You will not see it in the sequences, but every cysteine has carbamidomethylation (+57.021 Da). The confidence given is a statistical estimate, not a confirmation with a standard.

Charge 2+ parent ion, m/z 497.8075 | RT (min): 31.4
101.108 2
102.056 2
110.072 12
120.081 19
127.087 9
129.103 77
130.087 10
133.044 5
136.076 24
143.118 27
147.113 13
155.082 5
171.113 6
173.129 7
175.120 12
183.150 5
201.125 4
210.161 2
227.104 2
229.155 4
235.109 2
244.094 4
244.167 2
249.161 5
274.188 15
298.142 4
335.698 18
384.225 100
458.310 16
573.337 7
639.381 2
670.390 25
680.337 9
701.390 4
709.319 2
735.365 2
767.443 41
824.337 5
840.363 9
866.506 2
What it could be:
* KVPPDGLLR - 99%
Calculated mass: 993.5971 Da
Precursor mass error: +3.3 ppm
Intensity explained: 49%
Bond coverage: 6 of 8
Measured neutral mass: 993.600 Da
Ion assignments:
101.108	a1
143.118	int(GL-CO)
171.113	int(GL)
175.120	y1
210.161	b2-H2O
335.698	y6 2+
384.225	y7 2+
458.310	y4
573.337	y5
670.390	y6
767.443	y7
866.506	y8

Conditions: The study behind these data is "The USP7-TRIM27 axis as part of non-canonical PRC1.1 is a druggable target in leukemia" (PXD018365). The sample was sourced from Homo sapiens. Peptides were produced with trypsin as the protease. The mass spectrometer used was Q Exactive, with HCD as the fragmentation method.